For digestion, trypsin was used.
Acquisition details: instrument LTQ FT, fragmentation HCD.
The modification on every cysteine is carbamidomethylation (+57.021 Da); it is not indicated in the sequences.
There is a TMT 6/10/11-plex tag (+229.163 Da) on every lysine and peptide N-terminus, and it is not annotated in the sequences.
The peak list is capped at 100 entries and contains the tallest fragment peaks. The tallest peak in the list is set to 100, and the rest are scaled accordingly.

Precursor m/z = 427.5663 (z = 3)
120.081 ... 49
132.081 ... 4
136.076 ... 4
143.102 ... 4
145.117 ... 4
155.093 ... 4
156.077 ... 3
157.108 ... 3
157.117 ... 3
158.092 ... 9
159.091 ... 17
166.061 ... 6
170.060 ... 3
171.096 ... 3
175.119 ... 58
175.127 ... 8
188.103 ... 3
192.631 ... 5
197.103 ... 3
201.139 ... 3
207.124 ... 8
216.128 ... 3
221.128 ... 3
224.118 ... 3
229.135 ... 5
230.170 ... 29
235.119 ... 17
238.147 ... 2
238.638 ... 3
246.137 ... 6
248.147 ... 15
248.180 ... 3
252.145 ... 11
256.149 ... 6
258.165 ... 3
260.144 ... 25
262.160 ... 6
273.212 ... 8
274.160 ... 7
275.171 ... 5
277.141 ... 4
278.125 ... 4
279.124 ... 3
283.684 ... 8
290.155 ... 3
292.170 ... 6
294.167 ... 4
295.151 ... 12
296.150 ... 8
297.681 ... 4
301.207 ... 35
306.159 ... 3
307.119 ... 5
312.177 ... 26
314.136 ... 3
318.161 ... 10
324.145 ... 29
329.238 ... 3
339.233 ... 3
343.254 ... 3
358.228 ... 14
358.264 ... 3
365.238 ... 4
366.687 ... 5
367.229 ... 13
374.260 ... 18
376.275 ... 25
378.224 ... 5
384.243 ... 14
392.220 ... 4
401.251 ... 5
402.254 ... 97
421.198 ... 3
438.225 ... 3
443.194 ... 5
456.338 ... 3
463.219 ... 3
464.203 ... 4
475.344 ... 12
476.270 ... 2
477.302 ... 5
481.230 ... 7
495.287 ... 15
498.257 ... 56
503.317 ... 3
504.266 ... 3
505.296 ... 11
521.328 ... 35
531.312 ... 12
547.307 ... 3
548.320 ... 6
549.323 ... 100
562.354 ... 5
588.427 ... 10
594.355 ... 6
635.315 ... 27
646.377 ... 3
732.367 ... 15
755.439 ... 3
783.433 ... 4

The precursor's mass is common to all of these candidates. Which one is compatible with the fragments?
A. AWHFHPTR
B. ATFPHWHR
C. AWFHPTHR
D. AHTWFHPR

Answer: B
b and y ions matched in the spectrum: 2 for A, 13 for B, 3 for C and 2 for D.

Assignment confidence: 0.99
Marked peaks: y1+ (175.119) | y2+ (312.177) | y3+ (498.257) | y4+ (635.315) | y4++ (318.161) | y5+ (732.367) | y5++ (366.687) | b1+ (301.207) | b2+ (402.254) | b3+ (549.323) | b4+ (646.377) | b5+ (783.433) | b5++ (392.220) | y1-H2O+ (157.108) | y1-NH3+ (158.092) | y2-H2O+ (294.167) | y2-NH3+ (295.151) | y3-NH3+ (481.230) | b2-H2O+ (384.243) | b3-H2O+ (531.312) | a1+ (273.212) | a2+ (374.260) | a3+ (521.328) | a5+ (755.439) | int(PH-CO) (207.124) | int(PH) (235.119) | int(HW-CO) (296.150) | int(HW) (324.145) | int(PHW) (421.198) | F immonium (120.081) | W immonium (159.091) | cleaved tag (230.170)